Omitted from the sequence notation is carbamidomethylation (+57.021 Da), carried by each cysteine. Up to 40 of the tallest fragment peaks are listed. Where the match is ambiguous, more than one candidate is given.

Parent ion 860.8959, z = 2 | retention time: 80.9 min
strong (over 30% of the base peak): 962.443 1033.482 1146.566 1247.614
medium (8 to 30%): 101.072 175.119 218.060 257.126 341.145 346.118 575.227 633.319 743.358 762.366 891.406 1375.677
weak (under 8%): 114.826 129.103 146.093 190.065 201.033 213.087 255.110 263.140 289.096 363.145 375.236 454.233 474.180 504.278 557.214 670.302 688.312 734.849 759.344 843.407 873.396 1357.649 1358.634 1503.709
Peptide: GCQQTLAAEEEESLR, probability 99%
Modifications: only the fixed ones
Elemental formula: C68H113N21O29S
Theoretical neutral mass: 1719.7734 Da
Intensity explained: 89%
Bonds covered: 12 of 14
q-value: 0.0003
Precursor neutral mass: 1719.777 Da
Assigned peaks: imm. Q at 101.072; y1 at 175.119; a2 at 190.065; b2 at 218.060; internal QQ at 257.126; internal CQ at 289.096; b3 at 346.118; y3 at 375.236; b4 at 474.180; y4 at 504.278; b5-H2O at 557.214; b5 at 575.227; y5 at 633.319; b6-H2O at 670.302; b6 at 688.312; y13-H2O 2+ at 743.358; b7 at 759.344; y6 at 762.366; y7-H2O at 873.396; y7 at 891.406; y8 at 962.443; y9 at 1033.482; y10 at 1146.566; y11 at 1247.614; y12-H2O at 1357.649; y12-NH3 at 1358.634; y12 at 1375.677

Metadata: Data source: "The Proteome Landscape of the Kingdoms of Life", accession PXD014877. Experimental condition: organism: Gallus gallus; fraction: high-pH fraction 7. Protein digestion was performed with trypsin. Spectra were acquired by HCD fragmentation; the instrument was Q Exactive.